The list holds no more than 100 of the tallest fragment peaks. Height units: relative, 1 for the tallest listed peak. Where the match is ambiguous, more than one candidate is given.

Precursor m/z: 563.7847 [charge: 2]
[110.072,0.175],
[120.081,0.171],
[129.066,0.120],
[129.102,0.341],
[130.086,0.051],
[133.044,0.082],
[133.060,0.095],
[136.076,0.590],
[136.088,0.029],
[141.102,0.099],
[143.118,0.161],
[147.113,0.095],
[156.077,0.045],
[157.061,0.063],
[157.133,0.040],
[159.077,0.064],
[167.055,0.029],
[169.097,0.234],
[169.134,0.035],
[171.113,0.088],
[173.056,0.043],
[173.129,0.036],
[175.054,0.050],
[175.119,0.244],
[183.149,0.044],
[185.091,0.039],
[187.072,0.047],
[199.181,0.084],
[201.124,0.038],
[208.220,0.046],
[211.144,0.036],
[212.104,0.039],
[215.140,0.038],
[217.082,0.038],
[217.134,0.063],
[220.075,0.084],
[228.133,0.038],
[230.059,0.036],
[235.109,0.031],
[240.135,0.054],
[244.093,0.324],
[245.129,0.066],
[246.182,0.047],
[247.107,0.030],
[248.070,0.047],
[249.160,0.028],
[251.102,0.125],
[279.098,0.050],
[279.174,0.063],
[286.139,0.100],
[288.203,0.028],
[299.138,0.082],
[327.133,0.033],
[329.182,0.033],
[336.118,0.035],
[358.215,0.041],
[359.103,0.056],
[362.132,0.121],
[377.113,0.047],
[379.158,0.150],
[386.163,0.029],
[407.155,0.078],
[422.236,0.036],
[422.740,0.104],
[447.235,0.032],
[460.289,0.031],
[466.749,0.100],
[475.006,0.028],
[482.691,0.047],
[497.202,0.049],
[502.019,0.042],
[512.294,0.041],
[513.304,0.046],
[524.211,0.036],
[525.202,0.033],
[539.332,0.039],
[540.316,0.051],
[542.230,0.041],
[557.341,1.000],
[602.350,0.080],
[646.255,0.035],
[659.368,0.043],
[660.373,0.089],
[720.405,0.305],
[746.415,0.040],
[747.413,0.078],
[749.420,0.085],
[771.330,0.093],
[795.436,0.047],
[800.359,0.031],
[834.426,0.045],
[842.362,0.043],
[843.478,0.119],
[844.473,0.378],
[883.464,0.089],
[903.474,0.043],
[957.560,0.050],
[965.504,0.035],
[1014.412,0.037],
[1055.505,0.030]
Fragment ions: b2 at 129.066 | Imm-Y at 136.076 | y1 at 175.119 | b3 at 244.093 | y5^2 at 279.174 | y2 at 288.203 | int. GDY at 336.118 | a4 at 379.158 | b4 at 407.155 | y4 at 460.289 | y5-H2O at 539.332 | y5-NH3 at 540.316 | y5 at 557.341 | y6 at 720.405 | y7 at 883.464
Peptide matches:
1) AGDYYPTALR [99%]
Chemical formula: C51H75N13O16 | Calculated mass: 1125.5455 Da | Backbone bonds with an ion: 7 of 9 | Residues the ladder does not order: A1-G2, T7-A8

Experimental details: Enzyme used for proteolysis: trypsin. The measurements used Q Exactive as the mass spectrometer and HCD for fragmentation.